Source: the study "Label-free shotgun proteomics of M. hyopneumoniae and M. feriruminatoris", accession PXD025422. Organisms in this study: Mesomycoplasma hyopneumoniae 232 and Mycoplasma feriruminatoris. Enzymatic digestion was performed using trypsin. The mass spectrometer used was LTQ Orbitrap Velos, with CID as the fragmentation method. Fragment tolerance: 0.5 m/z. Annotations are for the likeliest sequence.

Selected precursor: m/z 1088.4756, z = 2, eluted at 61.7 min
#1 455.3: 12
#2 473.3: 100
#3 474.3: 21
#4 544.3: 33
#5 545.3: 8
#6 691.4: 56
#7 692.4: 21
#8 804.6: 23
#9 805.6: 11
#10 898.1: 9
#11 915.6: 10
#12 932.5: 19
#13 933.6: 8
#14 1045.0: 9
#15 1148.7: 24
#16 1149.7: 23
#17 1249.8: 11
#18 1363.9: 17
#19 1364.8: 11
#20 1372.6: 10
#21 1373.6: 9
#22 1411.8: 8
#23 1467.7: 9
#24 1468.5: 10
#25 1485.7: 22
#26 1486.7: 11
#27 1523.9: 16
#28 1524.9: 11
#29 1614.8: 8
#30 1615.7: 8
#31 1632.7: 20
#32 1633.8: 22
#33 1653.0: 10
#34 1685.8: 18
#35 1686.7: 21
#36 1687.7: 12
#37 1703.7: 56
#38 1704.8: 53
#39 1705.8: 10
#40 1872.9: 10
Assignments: 473.3: y5+ | 544.3: y6+ +A | 691.4: y7+ +F | 804.6: y8+ +I | 932.5: y9+ +Q | 1148.7: y11+ +SE | 1249.8: y12+ +T | 1363.9: y13+ +N | 1523.9: y14+ +C(cam) | 1653.0: y15+ +E | 1372.6: b11+ | 1485.7: b12+ +I | 1632.7: b13+ +F | 1703.7: b14+ +A | 455.3: y5-H2O+ | 915.6: y9-NH3+ | 898.1: y16-H2O++ | 1467.7: b12-H2O+ | 1468.5: b12-NH3+ | 1614.8: b13-H2O+ | 1685.8: b14-H2O+ | 1686.7: b14-NH3+ | 474.3: y5+ 13C | 545.3: y6+ 13C | 692.4: y7+ 13C | 805.6: y8+ 13C | 933.6: y9+ 13C | 1364.8: y13+ 13C | 1373.6: b11+ 13C | 1486.7: b12+ 13C | 1524.9: y14+ 13C | 1633.8: b13+ 13C | 1687.7: b14-NH3+ 13C | 1704.8: b14+ 13C
Sequence: YEAC(cam)EC(cam)NTSEQIFAPATGK
ID confidence: probable, 90%
Not ruled out: none
Formula: C91H138N24O34S2
Monoisotopic mass: 2174.9249 Da
Intensity explained: 91%
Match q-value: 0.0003
Source protein: PTS EIIA type-1 domain-containing protein (mhp629, Q5ZZS8)
Position in protein: 32-50
Species: Mesomycoplasma hyopneumoniae
Stretches of unproven order: Y1-C4, S9-E10, P15-K19